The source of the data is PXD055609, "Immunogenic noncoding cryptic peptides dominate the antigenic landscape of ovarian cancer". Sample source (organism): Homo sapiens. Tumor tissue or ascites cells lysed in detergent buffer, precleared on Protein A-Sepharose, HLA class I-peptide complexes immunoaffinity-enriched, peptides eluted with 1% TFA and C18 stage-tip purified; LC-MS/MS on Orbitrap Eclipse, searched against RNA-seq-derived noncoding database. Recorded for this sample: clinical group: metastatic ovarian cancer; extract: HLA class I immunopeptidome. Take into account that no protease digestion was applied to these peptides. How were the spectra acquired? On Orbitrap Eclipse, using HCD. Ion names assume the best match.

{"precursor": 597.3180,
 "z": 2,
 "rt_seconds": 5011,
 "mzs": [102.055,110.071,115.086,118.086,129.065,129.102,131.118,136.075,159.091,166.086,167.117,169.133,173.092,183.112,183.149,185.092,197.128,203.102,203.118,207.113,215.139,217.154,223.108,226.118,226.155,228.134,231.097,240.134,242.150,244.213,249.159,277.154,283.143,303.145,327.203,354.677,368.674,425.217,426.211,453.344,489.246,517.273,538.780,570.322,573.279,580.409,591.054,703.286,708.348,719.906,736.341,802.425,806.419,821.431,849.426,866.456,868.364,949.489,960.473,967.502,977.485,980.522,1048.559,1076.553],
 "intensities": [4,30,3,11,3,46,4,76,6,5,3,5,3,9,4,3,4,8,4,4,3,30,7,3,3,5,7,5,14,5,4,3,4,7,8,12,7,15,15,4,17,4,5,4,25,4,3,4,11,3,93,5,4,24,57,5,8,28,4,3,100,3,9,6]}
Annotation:
y(1): 118.086
y(2): 217.154
b(4): 426.211
b(5): 573.279
b(6): 736.341
b(6)^2: 368.674
b(7): 849.426
b(7)^2: 425.217
b(8): 977.485
b(8)^2: 489.246
b(9): 1076.553
b(9)^2: 538.780
y(3)-18: 327.203
a(6): 708.348
a(7): 821.431
a(8): 949.489
a(9): 1048.559
QV internal: 228.134
LQ internal: 242.150
YL-28 internal: 249.159
YL internal: 277.154
Y immonium: 136.075
Top candidate: RPGDFYLQVV
Match probability: 99%
Could also be: none found
Modifications: none | Molecular formula: C56H84N14O15 | Theoretical neutral mass: 1192.6241 Da | Precursor mass error: -2.2 ppm | Share of listed intensity explained: 68% | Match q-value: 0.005 | Order not fixed by the main ion series: R1-D4